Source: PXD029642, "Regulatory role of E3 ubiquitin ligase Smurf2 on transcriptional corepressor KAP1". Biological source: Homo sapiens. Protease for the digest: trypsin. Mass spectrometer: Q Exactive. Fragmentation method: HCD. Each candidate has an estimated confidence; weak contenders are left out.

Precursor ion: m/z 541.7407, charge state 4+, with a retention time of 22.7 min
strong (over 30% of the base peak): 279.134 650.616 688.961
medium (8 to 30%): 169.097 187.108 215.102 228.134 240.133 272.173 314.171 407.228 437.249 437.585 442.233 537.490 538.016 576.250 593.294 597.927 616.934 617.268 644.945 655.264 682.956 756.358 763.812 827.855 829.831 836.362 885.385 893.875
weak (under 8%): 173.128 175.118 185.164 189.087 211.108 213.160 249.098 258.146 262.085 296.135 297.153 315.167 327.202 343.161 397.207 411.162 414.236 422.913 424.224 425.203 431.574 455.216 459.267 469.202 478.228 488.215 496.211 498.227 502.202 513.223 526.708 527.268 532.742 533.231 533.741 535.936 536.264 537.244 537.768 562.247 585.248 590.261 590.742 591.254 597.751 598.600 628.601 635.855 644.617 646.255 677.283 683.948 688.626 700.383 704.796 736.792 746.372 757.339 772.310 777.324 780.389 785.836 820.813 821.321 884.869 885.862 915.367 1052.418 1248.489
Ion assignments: 279.134 y2; 407.228 y3; 536.264 y4; 593.294 y5; 297.153 y5^2+; 756.358 y6; 763.812 y12^2+; 827.855 y13^2+; 597.927 y14^3+; 616.934 y15^3+; 650.616 y16^3+; 488.215 y16^4+; 688.961 y17^3+; 215.102 b2; 885.385 b8; 576.250 b10^2+; 704.796 b12^2+; 498.227 y8-18^2+; 777.324 b13-18^2+; 187.108 a2; 537.490 prec-17^4+; 240.133 internal EK-18; 258.146 internal EK; 296.135 internal TGH; 315.167 internal GEK; 411.162 internal DTGH; 478.228 internal YGEK; 513.223 internal HKSC[Carbamidomethyl]; 617.268 y15^3+ iso1
Candidates:
1. VDTGHKSC[Carbamidomethyl]EHQEYGEKPY	confident, 99%
Calculated monoisotopic mass: 2162.9327 Da | Matched intensity: 49% | Backbone bonds with an ion: 13 of 17 | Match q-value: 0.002 | Species: Homo sapiens | Measured neutral mass: 2162.934 Da | Cleavage: one end was not made by the enzyme